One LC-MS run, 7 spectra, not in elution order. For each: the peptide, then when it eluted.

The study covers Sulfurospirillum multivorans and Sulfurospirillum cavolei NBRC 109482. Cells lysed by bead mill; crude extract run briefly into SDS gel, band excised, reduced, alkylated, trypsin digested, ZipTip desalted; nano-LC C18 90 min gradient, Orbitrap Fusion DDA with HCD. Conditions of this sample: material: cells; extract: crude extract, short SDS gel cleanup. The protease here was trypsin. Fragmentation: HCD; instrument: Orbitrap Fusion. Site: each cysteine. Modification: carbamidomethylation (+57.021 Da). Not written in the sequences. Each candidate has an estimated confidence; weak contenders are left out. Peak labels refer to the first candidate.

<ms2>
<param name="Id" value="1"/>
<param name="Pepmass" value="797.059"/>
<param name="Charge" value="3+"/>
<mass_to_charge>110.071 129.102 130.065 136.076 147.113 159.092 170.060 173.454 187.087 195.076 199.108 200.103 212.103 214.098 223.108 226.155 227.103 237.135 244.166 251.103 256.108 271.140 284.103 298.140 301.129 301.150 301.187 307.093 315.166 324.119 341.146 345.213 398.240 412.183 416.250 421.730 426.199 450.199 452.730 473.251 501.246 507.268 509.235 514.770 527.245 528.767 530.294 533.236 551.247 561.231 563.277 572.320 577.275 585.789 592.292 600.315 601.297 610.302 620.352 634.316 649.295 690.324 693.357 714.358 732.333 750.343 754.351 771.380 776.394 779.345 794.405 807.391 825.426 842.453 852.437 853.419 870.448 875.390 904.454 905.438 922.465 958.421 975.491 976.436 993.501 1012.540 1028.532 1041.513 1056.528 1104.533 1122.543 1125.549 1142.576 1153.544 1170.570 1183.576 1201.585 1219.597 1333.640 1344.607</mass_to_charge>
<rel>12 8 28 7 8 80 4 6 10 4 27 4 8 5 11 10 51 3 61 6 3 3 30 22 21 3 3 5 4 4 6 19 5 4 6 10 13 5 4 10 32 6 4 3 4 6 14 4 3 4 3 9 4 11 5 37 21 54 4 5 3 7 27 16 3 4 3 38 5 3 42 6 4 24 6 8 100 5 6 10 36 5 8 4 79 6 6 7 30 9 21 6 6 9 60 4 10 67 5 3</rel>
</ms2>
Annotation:
m/z 147.11: y1
m/z 244.17: y2
m/z 345.21: y3
m/z 416.25: y4
m/z 530.29: y5
m/z 693.36: y6
m/z 794.41: y7
m/z 922.47: y8
m/z 993.50: y9
m/z 1122.54: y10
m/z 1219.60: y11
m/z 610.30: y11++
m/z 1333.64: y12
m/z 251.10: b2
m/z 501.25: b4
m/z 600.32: b5
m/z 714.36: b6
m/z 771.38: b7
m/z 870.45: b8
m/z 1056.53: b9
m/z 528.77: b9++
m/z 1170.57: b10
m/z 585.79: b10++
m/z 634.32: b11++
m/z 129.10: y1-H2O
m/z 226.16: y2-H2O
m/z 398.24: y4-H2O
m/z 776.39: y7-H2O
m/z 904.45: y8-H2O
m/z 905.44: y8-NH3
m/z 452.73: y8-H2O++
m/z 975.49: y9-H2O
m/z 1104.53: y10-H2O
m/z 1201.59: y11-H2O
m/z 601.30: y11-H2O++
m/z 754.35: b7-NH3
m/z 852.44: b8-H2O
m/z 853.42: b8-NH3
m/z 1153.54: b10-NH3
m/z 577.28: b10-NH3++
m/z 690.32: b12-NH3++
m/z 223.11: a2
m/z 473.25: a4
m/z 572.32: a5
m/z 842.45: a8
m/z 1028.53: a9
m/z 1142.58: a10
m/z 199.11: internal-TP
m/z 200.10: internal-AQ
m/z 212.10: internal-NP
m/z 227.10: internal-PE
m/z 237.14: internal-HV
m/z 271.14: internal-VNG
m/z 298.14: internal-PEA
m/z 301.13: internal-WN
m/z 301.15: internal-AQT
m/z 341.15: internal-NPE
m/z 412.18: internal-NPEA
m/z 426.20: internal-PEAQ
m/z 450.20: internal-TYNA
m/z 527.25: internal-PEAQT
m/z 110.07: Imm-H
m/z 136.08: Imm-Y
m/z 159.09: Imm-W
Possible peptides: {"SYLHVNGVWNPEAQTYNATPK": "99%"}
RT (min): 53.7

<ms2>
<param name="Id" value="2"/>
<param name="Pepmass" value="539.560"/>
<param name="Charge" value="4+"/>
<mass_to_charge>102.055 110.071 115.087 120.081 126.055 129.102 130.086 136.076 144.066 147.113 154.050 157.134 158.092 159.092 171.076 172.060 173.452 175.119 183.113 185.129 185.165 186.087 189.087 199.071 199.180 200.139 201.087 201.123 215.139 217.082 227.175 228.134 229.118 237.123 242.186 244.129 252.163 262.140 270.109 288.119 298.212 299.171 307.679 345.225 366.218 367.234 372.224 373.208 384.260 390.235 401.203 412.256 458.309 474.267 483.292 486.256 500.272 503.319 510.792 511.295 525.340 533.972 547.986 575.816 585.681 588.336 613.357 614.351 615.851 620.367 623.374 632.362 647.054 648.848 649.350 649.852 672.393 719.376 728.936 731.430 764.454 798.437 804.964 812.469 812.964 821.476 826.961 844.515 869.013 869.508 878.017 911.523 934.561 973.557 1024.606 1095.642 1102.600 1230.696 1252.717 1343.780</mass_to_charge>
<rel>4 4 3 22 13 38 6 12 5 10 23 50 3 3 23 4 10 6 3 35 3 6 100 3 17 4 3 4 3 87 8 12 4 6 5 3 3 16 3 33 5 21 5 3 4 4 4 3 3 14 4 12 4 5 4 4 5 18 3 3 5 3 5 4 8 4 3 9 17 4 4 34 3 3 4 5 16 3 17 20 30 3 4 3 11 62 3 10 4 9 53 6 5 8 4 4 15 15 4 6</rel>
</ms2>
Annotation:
m/z 147.11: y1
m/z 262.14: y2
m/z 390.24: y3
m/z 503.32: y4
m/z 252.16: y4++
m/z 632.36: y5
m/z 731.43: y6
m/z 366.22: y6++
m/z 844.52: y7
m/z 973.56: y8
m/z 1102.60: y9
m/z 1230.70: y10
m/z 615.85: y10++
m/z 1343.78: y11
m/z 672.39: y11++
m/z 728.94: y12++
m/z 764.45: y13++
m/z 821.48: y14++
m/z 547.99: y14+++
m/z 878.02: y15++
m/z 585.68: y15+++
m/z 934.56: y16++
m/z 623.37: y16+++
m/z 647.05: y17+++
m/z 217.08: b2
m/z 288.12: b3
m/z 401.20: b4
m/z 826.96: b15++
m/z 129.10: y1-H2O
m/z 130.09: y1-NH3
m/z 244.13: y2-H2O
m/z 372.22: y3-H2O
m/z 373.21: y3-NH3
m/z 614.35: y5-H2O
m/z 307.68: y5-H2O++
m/z 812.47: y14-H2O++
m/z 812.96: y14-NH3++
m/z 869.01: y15-H2O++
m/z 869.51: y15-NH3++
m/z 199.07: b2-H2O
m/z 270.11: b3-H2O
m/z 189.09: a2
m/z 157.13: internal-AL-CO
m/z 158.09: internal-NA-CO
m/z 185.13: internal-AL
m/z 186.09: internal-NA
m/z 199.18: internal-LL-CO
m/z 200.14: internal-LN-CO
m/z 201.09: internal-EA
m/z 201.12: internal-VE-CO
m/z 227.18: internal-LL
m/z 228.13: internal-LN
m/z 229.12: internal-VE
m/z 242.19: internal-IK
m/z 298.21: internal-ALL
m/z 299.17: internal-LNA
m/z 412.26: internal-ALLN
m/z 486.26: internal-EIKD
m/z 500.27: internal-IKEE
m/z 102.06: Imm-E
Possible peptides: {"SEALLNALIKEELVEIKDK": "99%"}
RT (min): 73.0

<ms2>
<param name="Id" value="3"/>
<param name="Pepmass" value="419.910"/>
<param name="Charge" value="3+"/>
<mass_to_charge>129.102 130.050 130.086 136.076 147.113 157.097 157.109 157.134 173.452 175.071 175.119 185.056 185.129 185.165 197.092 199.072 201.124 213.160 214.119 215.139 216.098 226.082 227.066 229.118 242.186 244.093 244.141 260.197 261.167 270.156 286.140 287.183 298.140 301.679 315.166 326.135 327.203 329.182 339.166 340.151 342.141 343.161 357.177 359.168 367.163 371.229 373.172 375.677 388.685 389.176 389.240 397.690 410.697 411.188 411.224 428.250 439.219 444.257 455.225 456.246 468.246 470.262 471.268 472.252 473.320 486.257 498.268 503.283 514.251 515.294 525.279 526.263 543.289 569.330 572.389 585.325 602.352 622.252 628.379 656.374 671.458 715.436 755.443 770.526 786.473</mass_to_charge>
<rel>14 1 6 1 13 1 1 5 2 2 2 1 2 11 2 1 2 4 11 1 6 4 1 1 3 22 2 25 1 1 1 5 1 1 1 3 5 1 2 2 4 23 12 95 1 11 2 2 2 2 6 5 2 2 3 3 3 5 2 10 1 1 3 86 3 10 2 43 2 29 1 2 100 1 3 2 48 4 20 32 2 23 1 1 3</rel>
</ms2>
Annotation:
m/z 147.11: y1
m/z 260.20: y2
m/z 389.24: y3
m/z 503.28: y4
m/z 602.35: y5
m/z 301.68: y5++
m/z 715.44: y6
m/z 786.47: y7
m/z 244.14: b2
m/z 359.17: b3
m/z 472.25: b4
m/z 543.29: b5
m/z 656.37: b6
m/z 755.44: b7
m/z 129.10: y1-H2O
m/z 130.09: y1-NH3
m/z 242.19: y2-H2O
m/z 371.23: y3-H2O
m/z 486.26: y4-NH3
m/z 585.33: y5-NH3
m/z 342.14: b3-NH3
m/z 455.23: b4-NH3
m/z 525.28: b5-H2O
m/z 526.26: b5-NH3
m/z 444.26: a4
m/z 515.29: a5
m/z 628.38: a6
m/z 157.13: internal-LA-CO
m/z 185.13: internal-LA
m/z 185.17: internal-LV-CO
m/z 201.12: internal-DL-CO
m/z 213.16: internal-LV
m/z 214.12: internal-VN
m/z 216.10: internal-NE-CO
m/z 226.08: internal-NE-H2O
m/z 229.12: internal-DL
m/z 244.09: internal-NE
m/z 327.20: internal-LVN
m/z 339.17: internal-NEL-H2O
m/z 343.16: internal-VNE
m/z 357.18: internal-NEL
m/z 456.25: internal-LVNE
Possible peptides: {"RSDLALVNELK": "99%"}
RT (min): 43.7

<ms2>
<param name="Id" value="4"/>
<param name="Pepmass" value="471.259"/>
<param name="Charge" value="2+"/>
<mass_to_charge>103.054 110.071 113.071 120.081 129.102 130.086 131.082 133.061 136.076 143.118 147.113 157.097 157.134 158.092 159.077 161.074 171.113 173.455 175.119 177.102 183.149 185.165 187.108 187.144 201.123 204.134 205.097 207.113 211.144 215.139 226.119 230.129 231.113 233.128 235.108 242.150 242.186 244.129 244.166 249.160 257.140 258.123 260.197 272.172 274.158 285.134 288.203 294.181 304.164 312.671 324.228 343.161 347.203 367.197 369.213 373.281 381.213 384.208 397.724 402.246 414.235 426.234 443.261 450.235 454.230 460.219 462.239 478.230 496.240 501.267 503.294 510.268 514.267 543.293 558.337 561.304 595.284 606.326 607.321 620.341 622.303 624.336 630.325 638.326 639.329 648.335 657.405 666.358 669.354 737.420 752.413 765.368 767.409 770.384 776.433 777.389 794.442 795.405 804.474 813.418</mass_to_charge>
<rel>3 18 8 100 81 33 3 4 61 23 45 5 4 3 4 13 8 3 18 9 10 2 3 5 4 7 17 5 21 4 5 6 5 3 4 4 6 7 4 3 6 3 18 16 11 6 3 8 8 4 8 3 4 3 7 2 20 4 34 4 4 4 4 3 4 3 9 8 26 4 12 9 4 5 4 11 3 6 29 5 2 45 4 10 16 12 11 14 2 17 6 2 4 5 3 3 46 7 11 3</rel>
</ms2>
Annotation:
m/z 147.11: y1
m/z 294.18: y2
m/z 381.21: y3
m/z 496.24: y4
m/z 624.34: y5
m/z 312.67: y5++
m/z 737.42: y6
m/z 369.21: y6++
m/z 794.44: y7
m/z 397.72: y7++
m/z 205.10: b2
m/z 561.30: b5
m/z 648.34: b6
m/z 795.41: b7
m/z 129.10: y1-H2O
m/z 130.09: y1-NH3
m/z 478.23: y4-H2O
m/z 606.33: y5-H2O
m/z 776.43: y7-H2O
m/z 543.29: b5-H2O
m/z 630.33: b6-H2O
m/z 777.39: b7-H2O
m/z 177.10: a2
m/z 620.34: a6
m/z 767.41: a7
m/z 143.12: internal-GI-CO
m/z 171.11: internal-GI
m/z 207.11: internal-SF-CO
m/z 235.11: internal-SF
m/z 242.19: internal-IK
m/z 244.13: internal-KD
m/z 414.24: internal-GIKD
m/z 120.08: Imm-F
Possible peptides: {"FGIKDSFK": "99%"}
RT (min): 33.9

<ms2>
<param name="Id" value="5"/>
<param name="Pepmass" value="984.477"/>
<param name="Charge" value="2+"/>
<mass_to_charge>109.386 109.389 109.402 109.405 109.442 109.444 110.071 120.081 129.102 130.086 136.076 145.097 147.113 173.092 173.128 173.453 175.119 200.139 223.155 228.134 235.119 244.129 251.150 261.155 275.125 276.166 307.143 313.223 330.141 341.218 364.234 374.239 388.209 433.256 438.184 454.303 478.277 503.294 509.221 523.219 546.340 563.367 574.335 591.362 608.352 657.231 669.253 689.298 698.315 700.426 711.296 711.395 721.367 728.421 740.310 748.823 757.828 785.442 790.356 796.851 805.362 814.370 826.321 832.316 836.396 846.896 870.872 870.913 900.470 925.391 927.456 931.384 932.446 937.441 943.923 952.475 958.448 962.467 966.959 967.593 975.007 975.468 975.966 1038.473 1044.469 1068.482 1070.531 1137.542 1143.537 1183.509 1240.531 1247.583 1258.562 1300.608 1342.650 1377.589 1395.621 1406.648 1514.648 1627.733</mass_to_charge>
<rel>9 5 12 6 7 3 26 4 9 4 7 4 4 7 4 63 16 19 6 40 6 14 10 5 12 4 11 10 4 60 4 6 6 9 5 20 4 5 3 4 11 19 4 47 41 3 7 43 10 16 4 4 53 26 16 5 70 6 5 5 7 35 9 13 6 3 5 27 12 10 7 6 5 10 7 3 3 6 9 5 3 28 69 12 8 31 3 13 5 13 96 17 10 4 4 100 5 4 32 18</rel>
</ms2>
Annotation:
m/z 175.12: y1
m/z 276.17: y2
m/z 503.29: y4
m/z 721.37: y6
m/z 836.40: y7
m/z 937.44: y8
m/z 1068.48: y9
m/z 1183.51: y10
m/z 1240.53: y11
m/z 1377.59: y12
m/z 689.30: y12++
m/z 1514.65: y13
m/z 757.83: y13++
m/z 1627.73: y14
m/z 814.37: y14++
m/z 870.91: y15++
m/z 927.46: y16++
m/z 228.13: b2
m/z 341.22: b3
m/z 454.30: b4
m/z 591.36: b5
m/z 728.42: b6
m/z 785.44: b7
m/z 900.47: b8
m/z 1247.58: b11
m/z 790.36: b14++
m/z 846.90: b15++
m/z 748.82: y13-H2O++
m/z 805.36: y14-H2O++
m/z 574.34: b5-NH3
m/z 711.40: b6-NH3
m/z 200.14: a2
m/z 313.22: a3
m/z 563.37: a5
m/z 700.43: a6
m/z 975.47: parent-H2O++
m/z 975.97: parent-NH3++
m/z 223.16: internal-LH-CO
m/z 251.15: internal-LH
m/z 275.13: internal-HH
m/z 364.23: internal-ILH
m/z 388.21: internal-LHH
m/z 110.07: Imm-H
Possible peptides: {"NLILHHGDMTDSMNLTR": "99%"}
RT (min): 48.4

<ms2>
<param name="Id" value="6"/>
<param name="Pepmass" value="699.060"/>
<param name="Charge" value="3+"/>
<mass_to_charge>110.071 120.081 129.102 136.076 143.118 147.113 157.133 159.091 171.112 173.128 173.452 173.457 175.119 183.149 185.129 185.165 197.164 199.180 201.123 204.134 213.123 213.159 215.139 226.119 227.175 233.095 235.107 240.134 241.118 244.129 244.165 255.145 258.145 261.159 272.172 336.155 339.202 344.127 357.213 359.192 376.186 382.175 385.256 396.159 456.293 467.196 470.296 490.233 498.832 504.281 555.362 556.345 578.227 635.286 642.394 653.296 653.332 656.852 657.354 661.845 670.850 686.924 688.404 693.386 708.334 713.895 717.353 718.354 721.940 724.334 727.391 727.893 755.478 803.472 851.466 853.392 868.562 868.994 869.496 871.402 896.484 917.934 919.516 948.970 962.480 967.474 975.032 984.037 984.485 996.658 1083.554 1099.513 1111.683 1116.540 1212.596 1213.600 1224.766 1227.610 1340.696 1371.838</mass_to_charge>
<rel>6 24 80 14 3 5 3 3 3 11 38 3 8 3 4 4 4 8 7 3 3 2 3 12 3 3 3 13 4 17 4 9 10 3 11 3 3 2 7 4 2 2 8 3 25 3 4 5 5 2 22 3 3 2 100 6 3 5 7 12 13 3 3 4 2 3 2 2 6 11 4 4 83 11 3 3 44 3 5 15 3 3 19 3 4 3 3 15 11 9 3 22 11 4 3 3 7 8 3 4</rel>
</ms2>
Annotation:
m/z 175.12: y1
m/z 272.17: y2
m/z 385.26: y3
m/z 456.29: y4
m/z 555.36: y5
m/z 642.39: y6
m/z 755.48: y7
m/z 868.56: y8
m/z 996.66: y9
m/z 498.83: y9++
m/z 1111.68: y10
m/z 556.35: y10++
m/z 1224.77: y11
m/z 1371.84: y12
m/z 721.94: y13++
m/z 803.47: y14++
m/z 868.99: y15++
m/z 919.52: y16++
m/z 984.04: y17++
m/z 258.15: b2
m/z 359.19: b3
m/z 490.23: b4
m/z 653.30: b5
m/z 724.33: b6
m/z 871.40: b7
m/z 984.49: b8
m/z 1099.51: b9
m/z 1227.61: b10
m/z 1340.70: b11
m/z 670.85: b11++
m/z 727.39: b12++
m/z 255.15: y2-NH3
m/z 975.03: y17-H2O++
m/z 240.13: b2-H2O
m/z 241.12: b2-NH3
m/z 635.29: b5-H2O
m/z 853.39: b7-H2O
m/z 661.85: b11-H2O++
m/z 693.39: parent-NH3+++
m/z 143.12: internal-VA-CO
m/z 157.13: internal-AL-CO
m/z 171.11: internal-VA
m/z 173.13: internal-IS-CO
m/z 185.13: internal-AL
m/z 199.18: internal-LI-CO
m/z 201.12: internal-IS
m/z 227.18: internal-LI
m/z 233.10: internal-TM
m/z 235.11: internal-YA
m/z 244.13: internal-DK
m/z 261.16: internal-FL
m/z 357.21: internal-LDK
m/z 376.19: internal-FLD
m/z 382.18: internal-YAF
m/z 396.16: internal-TMY
m/z 467.20: internal-TMYA
m/z 470.30: internal-LDKL
m/z 504.28: internal-FLDK
m/z 120.08: Imm-F
m/z 136.08: Imm-Y
m/z 727.89: b12++ 13C
m/z 869.50: y15++ 13C
Possible peptides: {"KETMYAFLDKLISVALPR": "99%"}
RT (min): 96.9

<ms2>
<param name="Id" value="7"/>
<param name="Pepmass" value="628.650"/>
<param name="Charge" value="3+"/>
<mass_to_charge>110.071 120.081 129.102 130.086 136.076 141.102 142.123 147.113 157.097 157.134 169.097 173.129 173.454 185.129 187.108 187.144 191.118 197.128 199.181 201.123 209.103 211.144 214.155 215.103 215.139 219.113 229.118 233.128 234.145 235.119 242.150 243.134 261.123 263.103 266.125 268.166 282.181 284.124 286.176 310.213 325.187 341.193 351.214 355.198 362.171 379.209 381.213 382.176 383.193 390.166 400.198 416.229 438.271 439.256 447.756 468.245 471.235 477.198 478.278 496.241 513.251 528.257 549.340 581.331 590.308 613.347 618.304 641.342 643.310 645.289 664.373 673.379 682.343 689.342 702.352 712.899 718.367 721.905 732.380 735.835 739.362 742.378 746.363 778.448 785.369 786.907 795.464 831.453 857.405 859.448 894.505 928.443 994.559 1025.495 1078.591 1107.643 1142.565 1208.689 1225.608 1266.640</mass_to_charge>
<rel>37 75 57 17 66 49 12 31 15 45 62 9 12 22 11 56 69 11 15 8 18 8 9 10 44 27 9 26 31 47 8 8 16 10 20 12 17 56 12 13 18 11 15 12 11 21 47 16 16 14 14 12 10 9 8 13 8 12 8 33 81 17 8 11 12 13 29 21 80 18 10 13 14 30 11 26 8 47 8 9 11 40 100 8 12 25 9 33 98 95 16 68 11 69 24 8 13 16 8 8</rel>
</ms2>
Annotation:
m/z 147.11: y1
m/z 234.15: y2
m/z 381.21: y3
m/z 496.24: y4
m/z 643.31: y5
m/z 742.38: y6
m/z 857.41: y7
m/z 928.44: y8
m/z 1025.50: y9
m/z 513.25: y9++
m/z 1266.64: y12
m/z 702.35: y13++
m/z 219.11: b2
m/z 382.18: b3
m/z 618.30: b5
m/z 689.34: b6
m/z 746.36: b7
m/z 859.45: b8
m/z 1142.57: b11
m/z 129.10: y1-H2O
m/z 130.09: y1-NH3
m/z 191.12: a2
m/z 590.31: a5
m/z 718.37: a7
m/z 831.45: a8
m/z 141.10: internal-PA-CO
m/z 169.10: internal-PA
m/z 187.11: internal-DV-CO
m/z 209.10: internal-HA
m/z 211.14: internal-IP
m/z 215.10: internal-DV
m/z 242.15: internal-AGI
m/z 263.10: internal-FD
m/z 266.13: internal-HAG
m/z 268.17: internal-GIP
m/z 282.18: internal-IPA
m/z 284.12: internal-PAD
m/z 362.17: internal-DVF
m/z 379.21: internal-HAGI
m/z 383.19: internal-PADV
m/z 400.20: internal-YVH
m/z 471.24: internal-YVHA
m/z 477.20: internal-DVFD
m/z 645.29: internal-PADVFD
m/z 110.07: Imm-H
m/z 120.08: Imm-F
m/z 136.08: Imm-Y
Possible peptides: {"AFYVHAGIPADVFDFSK": "99%"}
Likely co-fragmented peptide: LTIIPHTLAQTLIGTYK/3 at m/z 628.37, with b2 215.14, y4 468.25, y5 581.33, y7 795.46, y9 994.56, y10 1107.64, y11 1208.69
RT (min): 71.2